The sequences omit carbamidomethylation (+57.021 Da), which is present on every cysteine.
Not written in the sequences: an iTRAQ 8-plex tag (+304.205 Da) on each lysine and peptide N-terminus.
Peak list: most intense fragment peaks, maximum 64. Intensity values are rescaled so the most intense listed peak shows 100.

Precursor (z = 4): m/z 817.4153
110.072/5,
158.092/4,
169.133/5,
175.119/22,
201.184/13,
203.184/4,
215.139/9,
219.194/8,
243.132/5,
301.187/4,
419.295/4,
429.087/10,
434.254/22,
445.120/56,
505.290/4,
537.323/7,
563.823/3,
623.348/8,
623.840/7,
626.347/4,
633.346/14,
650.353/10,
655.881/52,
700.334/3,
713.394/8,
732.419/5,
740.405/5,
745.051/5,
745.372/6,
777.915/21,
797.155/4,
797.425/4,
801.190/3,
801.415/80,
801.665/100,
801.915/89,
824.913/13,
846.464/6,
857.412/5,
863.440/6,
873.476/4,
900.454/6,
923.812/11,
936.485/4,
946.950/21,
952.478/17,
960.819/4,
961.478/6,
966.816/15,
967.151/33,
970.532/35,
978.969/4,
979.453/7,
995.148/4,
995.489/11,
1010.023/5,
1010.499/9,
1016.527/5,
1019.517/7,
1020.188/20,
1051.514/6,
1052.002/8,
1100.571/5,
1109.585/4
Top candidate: EAQVNVRM(ox)DSFDEDLARPSGLLAQER
Estimated confidence: almost certain, 99%
Runners-up: nothing close
Modifications: oxidation on M8; Calculated mass: 3265.6304 Da; Precursor error: +0.5 ppm; Intensity explained: 55%; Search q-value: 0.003
Assigned peaks: 158.092 is y1-NH3, 175.119 is y1, 434.254 is b1, 505.290 is b2, 563.823 is y10²⁺, 633.346 is b3, 655.881 is y12²⁺, 713.394 is y13²⁺, 732.419 is b4, 777.915 is y14²⁺, 801.415 is prec-CH4SO⁴⁺, 801.665 is prec-CH4SO⁴⁺ M+1, 801.915 is prec-CH4SO⁴⁺ M+2, 846.464 is b5, 873.476 is y8, 900.454 is y16-NH3²⁺, 952.478 is y17²⁺, 970.532 is y9

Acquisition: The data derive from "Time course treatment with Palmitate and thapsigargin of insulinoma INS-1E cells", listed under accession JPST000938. Sampled organism(s): Rattus rattus. Sample details: material: INS-1E insulinoma cells; strain: INS-1E. For digestion, trypsin was used. Data were collected with HCD fragmentation on LTQ Orbitrap Velos.